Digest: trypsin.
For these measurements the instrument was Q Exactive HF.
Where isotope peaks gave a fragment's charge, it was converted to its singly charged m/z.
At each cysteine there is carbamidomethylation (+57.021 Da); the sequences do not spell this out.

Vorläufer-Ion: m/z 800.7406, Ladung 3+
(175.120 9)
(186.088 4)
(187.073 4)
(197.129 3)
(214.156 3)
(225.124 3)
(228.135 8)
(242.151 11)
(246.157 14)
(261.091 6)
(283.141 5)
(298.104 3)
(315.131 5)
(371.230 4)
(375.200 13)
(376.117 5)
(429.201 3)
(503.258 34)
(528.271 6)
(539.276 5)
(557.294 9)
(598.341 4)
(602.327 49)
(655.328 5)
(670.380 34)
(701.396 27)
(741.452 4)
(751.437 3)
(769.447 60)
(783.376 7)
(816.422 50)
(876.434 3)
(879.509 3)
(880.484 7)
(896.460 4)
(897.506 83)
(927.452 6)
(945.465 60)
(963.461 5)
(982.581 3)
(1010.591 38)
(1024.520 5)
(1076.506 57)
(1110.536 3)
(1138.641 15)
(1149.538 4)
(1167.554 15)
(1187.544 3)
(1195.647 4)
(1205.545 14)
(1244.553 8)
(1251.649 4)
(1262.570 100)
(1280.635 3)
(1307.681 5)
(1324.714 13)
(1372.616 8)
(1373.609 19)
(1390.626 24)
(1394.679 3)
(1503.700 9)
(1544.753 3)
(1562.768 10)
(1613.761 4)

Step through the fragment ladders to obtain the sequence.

Since the precursor at m/z 800.7406 has charge 3+, its neutral mass is 2399.200 Da.

Here is the y series, read from the C-terminus and starting from water plus a proton (19.018):
y1 175.120: +156.102 = R
y2 246.157: +71.037 = A
y3 375.200: +129.043 = E
y4 503.258: +128.058 = Q
y5 602.327: +99.069 = V
y6 701.396: +99.069 = V
y7 816.422: +115.026 = D
y8 945.465: +129.043 = E
y9 1076.506: +131.041 = M
y10 1205.545: +129.039 = E
y11 1262.570: +57.025 = G
y12 1390.626: +128.056 = Q
Beyond the last y ion, up to the whole peptide (MH+): 1009.58 = unidentified residues

b fragments, read from the N-terminus, starting with one proton (1.007):
b ion 371.230: +370.223 = unidentified residues
b ion 557.294: +186.064 = a gap consistent with W, or A + D, or E + G
b ion 670.380: +113.086 = L/I
b ion 769.447: +99.067 = V
b ion 897.506: +128.059 = Q
b ion 1010.591: +113.085 = L/I
b ion 1138.641: +128.050 = Q
b ion 1324.714: +186.073 = a gap consistent with W, or A + D, or E + G

That gives <gap 370.223><gap 186.064>LVQLQGEMEDVVQEAR; these steps do not settle the rest. Mass does not tell L from I, so L stands for either.

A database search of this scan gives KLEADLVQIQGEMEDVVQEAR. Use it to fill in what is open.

KLE accounts for the 370.223 gap (calc. 370.222).
AD accounts for the 186.064 gap (calc. 186.064).
Whole peptide: calculated 2399.200 Da, measured 2399.200.

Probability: 0.99
Identified fragments: y1 (175.120), y2 (246.157), y3 (375.200), y4 (503.258), y5 (602.327), y6 (701.396), y7 (816.422), y8 (945.465), y9 (1076.506), y10 (1205.545), y11 (1262.570), y12 (1390.626), b3 (371.230), b5 (557.294), b6 (670.380), b7 (769.447), b8 (897.506), b9 (1010.591), b10 (1138.641), b11(2+) (598.341), b12 (1324.714), y8-H2O (927.452), y10-H2O (1187.544), y11-H2O (1244.553), y12-H2O (1372.616), y12-NH3 (1373.609), y14-H2O (1613.761), b7-H2O (751.437), b8-NH3 (880.484), b12-NH3 (1307.681), a7 (741.452), int. QG (186.088), int. AD (187.073), int. QI-CO (214.156), int. VQ (228.135), int. QI (242.151), int. EM (261.091), int. QGE (315.131), int. MED (376.117), int. LEAD (429.201)